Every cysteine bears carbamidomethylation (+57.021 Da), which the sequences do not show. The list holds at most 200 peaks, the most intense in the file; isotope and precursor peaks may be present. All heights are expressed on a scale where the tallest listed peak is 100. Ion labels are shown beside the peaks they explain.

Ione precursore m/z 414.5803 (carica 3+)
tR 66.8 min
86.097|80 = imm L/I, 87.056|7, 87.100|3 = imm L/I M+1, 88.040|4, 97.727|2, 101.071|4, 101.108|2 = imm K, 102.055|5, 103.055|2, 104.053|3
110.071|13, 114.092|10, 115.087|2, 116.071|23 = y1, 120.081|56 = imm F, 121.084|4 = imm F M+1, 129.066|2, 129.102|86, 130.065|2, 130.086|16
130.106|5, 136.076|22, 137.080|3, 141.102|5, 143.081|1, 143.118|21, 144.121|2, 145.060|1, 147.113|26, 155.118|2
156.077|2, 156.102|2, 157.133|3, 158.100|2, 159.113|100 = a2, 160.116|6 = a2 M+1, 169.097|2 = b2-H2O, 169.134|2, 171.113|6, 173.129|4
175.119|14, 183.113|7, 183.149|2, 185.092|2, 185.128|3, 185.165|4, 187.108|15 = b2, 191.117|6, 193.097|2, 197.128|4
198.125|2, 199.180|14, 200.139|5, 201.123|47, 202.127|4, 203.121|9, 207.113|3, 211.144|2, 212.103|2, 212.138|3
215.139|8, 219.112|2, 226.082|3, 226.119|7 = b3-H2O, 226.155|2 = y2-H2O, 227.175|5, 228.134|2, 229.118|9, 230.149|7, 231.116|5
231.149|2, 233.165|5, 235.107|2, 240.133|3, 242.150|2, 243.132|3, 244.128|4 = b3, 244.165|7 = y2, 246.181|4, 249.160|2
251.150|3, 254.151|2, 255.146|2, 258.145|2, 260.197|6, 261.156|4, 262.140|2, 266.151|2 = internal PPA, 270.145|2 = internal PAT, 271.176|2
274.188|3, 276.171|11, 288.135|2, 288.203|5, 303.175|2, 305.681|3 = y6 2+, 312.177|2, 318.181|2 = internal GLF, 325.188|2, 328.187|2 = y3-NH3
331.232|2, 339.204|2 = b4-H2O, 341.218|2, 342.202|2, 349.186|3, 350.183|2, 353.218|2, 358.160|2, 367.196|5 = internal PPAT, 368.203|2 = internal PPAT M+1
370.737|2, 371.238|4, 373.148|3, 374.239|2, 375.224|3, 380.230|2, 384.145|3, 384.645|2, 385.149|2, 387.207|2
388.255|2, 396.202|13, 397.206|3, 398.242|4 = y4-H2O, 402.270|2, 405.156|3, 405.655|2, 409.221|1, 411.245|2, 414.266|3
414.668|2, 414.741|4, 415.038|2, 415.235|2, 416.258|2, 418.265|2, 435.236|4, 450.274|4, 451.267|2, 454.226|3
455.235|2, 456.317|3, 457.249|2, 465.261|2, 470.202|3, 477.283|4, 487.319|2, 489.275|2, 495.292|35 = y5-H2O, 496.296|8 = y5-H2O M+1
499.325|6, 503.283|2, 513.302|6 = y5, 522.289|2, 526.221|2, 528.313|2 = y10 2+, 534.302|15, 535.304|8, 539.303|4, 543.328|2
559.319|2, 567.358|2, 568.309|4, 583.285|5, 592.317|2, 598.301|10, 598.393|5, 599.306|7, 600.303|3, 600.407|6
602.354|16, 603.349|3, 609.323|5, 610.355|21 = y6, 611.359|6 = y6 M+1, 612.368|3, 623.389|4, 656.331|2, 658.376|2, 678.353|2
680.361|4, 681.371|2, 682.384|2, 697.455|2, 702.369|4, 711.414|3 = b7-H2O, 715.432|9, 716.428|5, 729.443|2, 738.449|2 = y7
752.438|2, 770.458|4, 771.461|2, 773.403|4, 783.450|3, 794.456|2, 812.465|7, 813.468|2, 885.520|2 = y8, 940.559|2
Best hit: SVGLFKPPATKP (confidence 95%)
Calculated mass: 1240.7180 Da; Precursor error: +0.9 ppm; Matched intensity: 34%; Bonds covered: 8 of 11; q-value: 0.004; Organism: Mus musculus; Order taken from the database: S1-V2, P8-T10

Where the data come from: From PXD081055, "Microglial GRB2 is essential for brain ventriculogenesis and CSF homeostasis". The sample material stems from Mus musculus. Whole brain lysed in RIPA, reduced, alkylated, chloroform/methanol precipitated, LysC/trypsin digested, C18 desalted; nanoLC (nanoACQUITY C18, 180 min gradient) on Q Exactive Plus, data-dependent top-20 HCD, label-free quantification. Experimental condition: material: whole brain; genotype: wild type (Grb2 fl/fl control). Peptides were generated by digestion with trypsin. Fragmentation: HCD; instrument: Q Exactive Plus.